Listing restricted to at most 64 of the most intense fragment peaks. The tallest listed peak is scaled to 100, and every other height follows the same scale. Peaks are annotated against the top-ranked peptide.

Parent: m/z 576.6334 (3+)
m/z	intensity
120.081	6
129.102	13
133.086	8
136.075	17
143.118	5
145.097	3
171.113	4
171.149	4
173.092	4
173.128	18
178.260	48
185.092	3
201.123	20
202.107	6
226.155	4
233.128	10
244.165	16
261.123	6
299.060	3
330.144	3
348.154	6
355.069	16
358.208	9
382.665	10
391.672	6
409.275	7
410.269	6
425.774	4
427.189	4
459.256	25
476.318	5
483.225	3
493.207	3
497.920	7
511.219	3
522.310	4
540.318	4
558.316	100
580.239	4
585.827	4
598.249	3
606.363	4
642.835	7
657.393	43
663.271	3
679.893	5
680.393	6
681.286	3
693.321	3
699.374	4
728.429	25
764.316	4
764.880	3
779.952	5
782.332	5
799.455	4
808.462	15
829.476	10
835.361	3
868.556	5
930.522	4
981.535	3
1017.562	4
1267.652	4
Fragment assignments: 129.102 = y1-18 | 136.075 = imm Y | 143.118 = internal AV-28 | 145.097 = internal TA-28 | 171.113 = internal AV | 173.092 = internal TA | 173.128 = a2 | 185.092 = internal SP | 201.123 = b2 | 226.155 = y2-18 | 233.128 = internal PY-28 | 244.165 = y2 | 261.123 = internal PY | 330.144 = internal SPY-18 | 348.154 = internal SPY | 358.208 = y3 | 459.256 = y4 | 511.219 = internal PYSY | 540.318 = y5-18 | 598.249 = internal PYSYS | 657.393 = y6 | 693.321 = b6-18 | 728.429 = y7 | 829.476 = y8 | 930.522 = y9 | 1017.562 = y10 | 1267.652 = y12
Assignment: LSPYSYSTTAVVTNPK [0.99]
Modified residues: none; Calculated monoisotopic mass: 1726.8778 Da; Cleavages seen: 10 of 15; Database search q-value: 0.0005; Protein's organism: Homo sapiens

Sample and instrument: Taxonomy: Homo sapiens. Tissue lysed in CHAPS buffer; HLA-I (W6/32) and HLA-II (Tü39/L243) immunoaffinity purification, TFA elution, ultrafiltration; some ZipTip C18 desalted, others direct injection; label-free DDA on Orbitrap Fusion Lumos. Conditions of this sample: material: brain tumor tissue; clinical group: medulloblastoma; extract: HLA class II immunoprecipitation (Tü39 and L243). There was no protease digestion in this experiment. How were the spectra acquired? On Orbitrap Fusion Lumos, using HCD.